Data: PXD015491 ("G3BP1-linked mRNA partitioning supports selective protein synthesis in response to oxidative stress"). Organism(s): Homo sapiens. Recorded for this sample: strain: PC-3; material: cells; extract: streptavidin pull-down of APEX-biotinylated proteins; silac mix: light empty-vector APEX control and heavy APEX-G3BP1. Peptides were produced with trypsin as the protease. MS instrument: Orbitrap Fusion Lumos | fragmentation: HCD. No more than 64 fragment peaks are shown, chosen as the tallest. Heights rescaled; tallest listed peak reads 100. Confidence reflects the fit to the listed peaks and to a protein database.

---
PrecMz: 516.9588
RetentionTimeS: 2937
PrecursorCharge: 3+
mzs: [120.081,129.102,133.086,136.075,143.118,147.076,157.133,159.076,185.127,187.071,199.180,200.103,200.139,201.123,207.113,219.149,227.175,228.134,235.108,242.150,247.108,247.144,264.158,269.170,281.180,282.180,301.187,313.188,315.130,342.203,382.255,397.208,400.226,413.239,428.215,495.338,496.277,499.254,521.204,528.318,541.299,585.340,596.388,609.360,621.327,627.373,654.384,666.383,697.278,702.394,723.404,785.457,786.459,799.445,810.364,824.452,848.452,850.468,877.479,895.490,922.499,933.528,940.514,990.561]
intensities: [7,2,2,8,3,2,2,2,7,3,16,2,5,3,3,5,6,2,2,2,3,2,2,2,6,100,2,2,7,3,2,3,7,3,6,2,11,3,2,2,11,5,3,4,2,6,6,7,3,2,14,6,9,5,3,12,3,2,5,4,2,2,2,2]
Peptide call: LLDAQLATGGIVDPR(+10.01) (near certain)
Calculated mass: 1547.8547 Da; Precursor mass error: -0.1 ppm; Matched intensity: 65%; Backbone bonds with an ion: 13 of 14; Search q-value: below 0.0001; Protein match: Plectin (PLEC, Q15149); Residues: 3936-3950; Species: Homo sapiens; Measured neutral mass: 1547.855 Da; Order taken from the database: none
Fragment assignments: {"internal TG": 159.076, "y1": 185.127, "internal DA": 187.071, "a2": 199.180, "internal AQ": 200.103, "b2": 227.175, "internal GGI": 228.134, "internal QL": 242.150, "y2": 282.180, "internal AQL": 313.188, "internal DAQ": 315.130, "b3": 342.203, "y3": 397.208, "b4": 413.239, "internal LDAQ": 428.215, "y4": 496.277, "b5": 541.299, "y5": 609.360, "b6": 654.384, "y6": 666.383, "y7": 723.404, "y8": 824.452, "y9-H2O": 877.479, "y9": 895.490, "b10-H2O": 922.499, "b10": 940.514, "y10-H2O": 990.561}